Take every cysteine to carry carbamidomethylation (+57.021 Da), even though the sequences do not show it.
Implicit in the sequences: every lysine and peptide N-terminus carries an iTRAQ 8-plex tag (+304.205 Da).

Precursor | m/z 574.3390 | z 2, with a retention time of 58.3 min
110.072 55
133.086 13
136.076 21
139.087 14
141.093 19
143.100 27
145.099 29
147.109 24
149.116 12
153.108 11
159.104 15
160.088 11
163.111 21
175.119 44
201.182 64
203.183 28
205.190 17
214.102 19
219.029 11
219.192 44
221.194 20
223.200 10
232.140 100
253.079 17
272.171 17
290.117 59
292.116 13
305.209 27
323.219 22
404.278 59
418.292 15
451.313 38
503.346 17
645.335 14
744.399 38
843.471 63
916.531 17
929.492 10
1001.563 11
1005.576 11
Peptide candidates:
1. VVINADGR	95%
Modified residues: only the fixed ones; Monoisotopic mass: 1146.6664 Da; Precursor error: -2.5 ppm; Explained intensity: 27%; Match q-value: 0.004; Observed mass: 1146.663 Da
Peak annotations: y1 +R (175.119) | y2 +G (232.140) | y6 (645.335) | y7 +V (744.399) | b1 +V (404.278) | b2 +V (503.346) | b6 (916.531)

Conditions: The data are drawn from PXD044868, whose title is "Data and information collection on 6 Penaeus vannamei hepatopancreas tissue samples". The sample material stems from Penaeus vannamei. Sample conditions: material: hepatopancreas; treatment: white spot syndrome virus infection; time: 12 h post infection. Cleaved with trypsin. The spectra were recorded on Q Exactive HF.